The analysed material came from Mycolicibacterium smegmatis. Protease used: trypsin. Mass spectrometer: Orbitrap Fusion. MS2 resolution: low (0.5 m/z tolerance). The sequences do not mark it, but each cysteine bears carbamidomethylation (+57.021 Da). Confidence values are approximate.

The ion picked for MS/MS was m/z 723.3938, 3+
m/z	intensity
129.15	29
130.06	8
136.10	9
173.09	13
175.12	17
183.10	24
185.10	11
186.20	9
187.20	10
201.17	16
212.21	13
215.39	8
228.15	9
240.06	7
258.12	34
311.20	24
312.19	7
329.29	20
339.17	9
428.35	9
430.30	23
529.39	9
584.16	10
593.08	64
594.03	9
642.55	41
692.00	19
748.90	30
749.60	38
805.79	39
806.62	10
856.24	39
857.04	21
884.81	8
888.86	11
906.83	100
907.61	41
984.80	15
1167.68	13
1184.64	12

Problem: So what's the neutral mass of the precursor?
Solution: Applying (m/z − 1.00728) × 3 yields 2167.160 Da.

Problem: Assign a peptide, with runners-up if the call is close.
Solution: EAGVTTLNVVPIGETAADRVR [0.99]

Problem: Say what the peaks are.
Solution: a2 173.09; y1 175.12; b2-H2O 183.10; b2 201.17; b3-H2O 240.06; b3 258.12; b4-H2O 339.17; y3 430.30; y11++ 593.08; y12++ 642.55; y13++ 692.00; y14++ 748.90; y15++ 805.79; y16++ 856.24; y17++ 906.83; y19++ 984.80; y11 1184.64

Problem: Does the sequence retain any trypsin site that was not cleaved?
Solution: The number of missed sites is 1: after R19.

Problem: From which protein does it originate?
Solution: Luciferase-like oxidoreductase (MSMEI_6425, I7GFZ2), residues 316 to 336.

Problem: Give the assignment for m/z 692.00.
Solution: Identity of m/z 692.00: y13++ - the last 13 residues (VVPIGETAADRVR), charge 2+.